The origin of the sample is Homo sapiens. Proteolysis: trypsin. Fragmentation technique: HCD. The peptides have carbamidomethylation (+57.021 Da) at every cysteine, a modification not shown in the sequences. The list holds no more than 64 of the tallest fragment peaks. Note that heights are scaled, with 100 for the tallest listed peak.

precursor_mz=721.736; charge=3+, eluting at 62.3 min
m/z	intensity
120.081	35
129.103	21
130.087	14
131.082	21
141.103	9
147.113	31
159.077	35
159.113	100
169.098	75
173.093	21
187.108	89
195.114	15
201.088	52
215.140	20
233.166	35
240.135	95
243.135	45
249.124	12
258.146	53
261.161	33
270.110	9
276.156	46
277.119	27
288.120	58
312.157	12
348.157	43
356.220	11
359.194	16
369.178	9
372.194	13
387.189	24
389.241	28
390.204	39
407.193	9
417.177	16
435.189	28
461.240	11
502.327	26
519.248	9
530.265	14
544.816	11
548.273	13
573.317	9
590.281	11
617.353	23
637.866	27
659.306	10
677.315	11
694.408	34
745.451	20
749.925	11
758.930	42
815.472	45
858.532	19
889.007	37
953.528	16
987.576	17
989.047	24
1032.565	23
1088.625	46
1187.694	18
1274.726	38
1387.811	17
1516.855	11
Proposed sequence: VSAEFLELSVTELKDIIEK, 99%
Elemental formula: C98H163N21O33
Monoisotopic mass: 2162.1722 Da
Bond coverage: 18 of 18
Protein: Kelch-like protein 10 (KLHL10, Q6JEL2)
Residues: 174-192
Measured neutral mass: 2162.186 Da
Order not shown by the fragments: none
Fragment matches:
m/z 120.081: Imm-F
m/z 129.103: y1-H2O+
m/z 130.087: y1-NH3+
m/z 131.082: internal SA-CO
m/z 147.113: y1+
m/z 159.077: internal SA
m/z 159.113: a2+
m/z 169.098: b2-H2O+
m/z 173.093: internal AE-CO
m/z 187.108: b2+
m/z 201.088: internal AE
m/z 215.140: internal LE-CO
m/z 233.166: internal FL-CO
m/z 240.135: b3-H2O+
m/z 243.135: internal LE
m/z 249.124: internal EF-CO
m/z 258.146: b3+
m/z 261.161: internal FL
m/z 270.110: internal SAE-H2O
m/z 276.156: y2+
m/z 277.119: internal EF
m/z 288.120: internal SAE
m/z 348.157: internal AEF
m/z 356.220: internal LEL
m/z 359.194: a4+
m/z 369.178: b4-H2O+
m/z 372.194: internal EFL-H2O
m/z 387.189: b4+
m/z 389.241: y3+
m/z 390.204: internal EFL
m/z 435.189: internal SAEF
m/z 461.240: internal AEFL
m/z 502.327: y4+
m/z 519.248: internal EFLE
m/z 544.816: y9++
m/z 617.353: y5+
m/z 637.866: y11++
m/z 694.408: y12++
m/z 745.451: y6+
m/z 749.925: y13-H2O++
m/z 758.930: y13++
m/z 815.472: y14++
m/z 858.532: y7+
m/z 889.007: y15++
m/z 953.528: y16++
m/z 987.576: y8+
m/z 989.047: y17++
m/z 1032.565: y18++
m/z 1088.625: y9+
m/z 1187.694: y10+
m/z 1274.726: y11+
m/z 1387.811: y12+
m/z 1516.855: y13+